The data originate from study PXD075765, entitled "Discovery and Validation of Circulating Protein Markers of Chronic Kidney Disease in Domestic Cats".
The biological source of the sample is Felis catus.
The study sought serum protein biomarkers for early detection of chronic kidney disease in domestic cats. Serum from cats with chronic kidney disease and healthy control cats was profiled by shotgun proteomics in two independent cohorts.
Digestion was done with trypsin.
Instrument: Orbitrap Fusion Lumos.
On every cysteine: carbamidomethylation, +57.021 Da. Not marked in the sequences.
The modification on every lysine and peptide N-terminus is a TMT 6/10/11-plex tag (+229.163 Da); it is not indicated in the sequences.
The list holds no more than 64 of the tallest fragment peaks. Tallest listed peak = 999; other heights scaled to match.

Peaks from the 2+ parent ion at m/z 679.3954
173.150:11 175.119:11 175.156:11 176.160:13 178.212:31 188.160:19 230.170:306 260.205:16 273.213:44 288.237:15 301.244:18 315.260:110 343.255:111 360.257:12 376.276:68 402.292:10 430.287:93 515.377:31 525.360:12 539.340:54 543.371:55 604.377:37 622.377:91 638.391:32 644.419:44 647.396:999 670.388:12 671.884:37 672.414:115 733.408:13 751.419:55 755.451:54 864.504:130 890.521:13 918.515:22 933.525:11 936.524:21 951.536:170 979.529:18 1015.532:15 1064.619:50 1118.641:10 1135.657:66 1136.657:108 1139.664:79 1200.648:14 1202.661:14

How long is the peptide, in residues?
7 residues.

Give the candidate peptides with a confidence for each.
ISLEM(+15.99)YK
Est. probability: 99%
Next best: none

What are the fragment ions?
y1 376.276
y2 539.340
y6 1015.532
b1 343.255
b2 430.287
b3 543.371
b4 672.414
y3-64 622.377
y4-64 751.419
y5-64 864.504
y6-64 951.536
b3-18 525.360
b5-64 755.451
b6-64 918.515
a1 315.260
a2 402.292
a3 515.377
a4 644.419
prec-64^2 647.396
prec-18^2 670.388
tag ion 230.170